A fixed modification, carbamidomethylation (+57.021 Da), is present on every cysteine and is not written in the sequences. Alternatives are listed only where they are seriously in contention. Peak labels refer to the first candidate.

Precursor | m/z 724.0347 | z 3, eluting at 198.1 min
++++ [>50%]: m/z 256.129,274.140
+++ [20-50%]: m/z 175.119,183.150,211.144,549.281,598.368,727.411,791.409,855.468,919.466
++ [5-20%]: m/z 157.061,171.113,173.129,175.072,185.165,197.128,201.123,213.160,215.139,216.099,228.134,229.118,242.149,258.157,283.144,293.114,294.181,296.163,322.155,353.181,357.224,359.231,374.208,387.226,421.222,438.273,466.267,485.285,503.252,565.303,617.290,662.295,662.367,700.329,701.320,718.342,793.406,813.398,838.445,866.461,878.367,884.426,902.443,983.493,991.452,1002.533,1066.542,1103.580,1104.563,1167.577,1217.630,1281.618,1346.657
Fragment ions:
175.119: y1
322.155: y2
421.222: y3
549.281: y4
662.367: y5
791.409: y6
919.466: y7
1066.542: y8
1167.577: y9
1281.618: y10
175.072: b2
274.140: b3
387.226: b4
1104.563: b10
258.157: y2-CH4SO
357.224: y3-CH4SO
485.285: y4-CH4SO
598.368: y5-CH4SO
727.411: y6-CH4SO
855.468: y7-CH4SO
902.443: y7-NH3
1002.533: y8-CH4SO
1103.580: y9-CH4SO
1217.630: y10-CH4SO
157.061: b2-H2O
256.129: b3-H2O
466.267: b5-H2O
359.231: a4
183.150: internal-LP-CO
185.165: internal-VL-CO
211.144: internal-LP
213.160: internal-VL
216.099: internal-NT
228.134: internal-QV
242.149: internal-LQ
293.114: internal-YE
374.208: internal-PLY
503.252: internal-PLYE
617.290: internal-PLYEN
718.342: internal-PLYENT
Possible identities:
1) SSVLPLYENTFQELQVM[Oxidation]R	almost certain
PTMs: oxidation on M17; Formula: C96H152N24O31S; Calculated mass: 2169.0776 Da; Neutral mass: 2169.082 Da; Order taken from the database: P5-E8

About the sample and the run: Source species: Homo sapiens. Proteolysis was carried out with trypsin. The spectra were recorded with HCD fragmentation.